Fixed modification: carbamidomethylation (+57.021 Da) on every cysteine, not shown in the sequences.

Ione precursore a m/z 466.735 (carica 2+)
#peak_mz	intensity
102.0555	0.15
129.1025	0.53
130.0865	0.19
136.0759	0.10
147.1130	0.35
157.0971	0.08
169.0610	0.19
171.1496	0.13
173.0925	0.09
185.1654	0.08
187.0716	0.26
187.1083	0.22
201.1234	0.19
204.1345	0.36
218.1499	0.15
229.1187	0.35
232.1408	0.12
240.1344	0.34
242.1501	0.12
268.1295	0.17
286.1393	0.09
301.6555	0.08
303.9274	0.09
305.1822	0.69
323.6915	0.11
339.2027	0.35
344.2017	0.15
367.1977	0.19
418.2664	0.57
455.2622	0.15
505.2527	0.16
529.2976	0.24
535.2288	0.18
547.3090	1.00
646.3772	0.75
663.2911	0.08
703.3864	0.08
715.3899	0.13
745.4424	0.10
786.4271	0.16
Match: GVLQGMN(deam)GR (0.75)
Precursor neutral mass: 931.455 Da
What each peak is: y2 +GR (232.1408), y5 +GMN(deam) (535.2288), y6 +Q (663.2911), b2 +GV (157.0971), b5 +LQG (455.2622), a2 (129.1025)

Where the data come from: Derived from Mus musculus. Sample details: genotype: wild type; health: healthy. The protease used was trypsin. Fragmentation was carried out by HCD, with Q Exactive HF-X as the instrument.